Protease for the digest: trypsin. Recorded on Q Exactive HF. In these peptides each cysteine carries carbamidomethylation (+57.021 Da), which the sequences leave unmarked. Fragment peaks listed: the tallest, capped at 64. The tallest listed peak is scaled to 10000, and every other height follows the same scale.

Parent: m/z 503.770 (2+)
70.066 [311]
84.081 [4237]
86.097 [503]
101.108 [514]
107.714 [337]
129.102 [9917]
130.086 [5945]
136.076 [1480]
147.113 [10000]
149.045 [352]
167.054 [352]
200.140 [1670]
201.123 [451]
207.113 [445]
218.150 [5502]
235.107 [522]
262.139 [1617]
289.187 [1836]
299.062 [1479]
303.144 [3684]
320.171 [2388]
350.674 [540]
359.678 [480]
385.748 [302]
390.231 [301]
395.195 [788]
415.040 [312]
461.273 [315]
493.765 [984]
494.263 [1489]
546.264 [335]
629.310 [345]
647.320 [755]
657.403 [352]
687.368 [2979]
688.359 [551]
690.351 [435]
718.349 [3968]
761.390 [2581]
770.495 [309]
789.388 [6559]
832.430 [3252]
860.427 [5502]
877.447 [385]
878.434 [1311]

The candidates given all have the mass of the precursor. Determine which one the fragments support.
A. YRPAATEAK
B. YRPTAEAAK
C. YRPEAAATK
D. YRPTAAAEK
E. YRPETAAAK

Choice E, YRPETAAAK. Series b and y, matched ions: 7 for A, 10 for B, 7 for C, 4 for D and 13 for E.

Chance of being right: 99%
Peak labels: 70.066 immonium P, 84.081 immonium K-NH3, 101.108 immonium K, 129.102 y1-H2O, 130.086 y1-NH3, 136.076 immonium Y, 147.113 y1, 200.140 y2-H2O, 201.123 y2-NH3, 218.150 y2, 289.187 y3, 303.144 b2-NH3, 320.171 b2, 350.674 b6-H2O 2+, 359.678 b6 2+, 395.195 b7 2+, 461.273 y5, 546.264 b4, 629.310 b5-H2O, 647.320 b5, 687.368 y7, 718.349 b6, 761.390 a7, 789.388 b7, 832.430 a8, 860.427 b8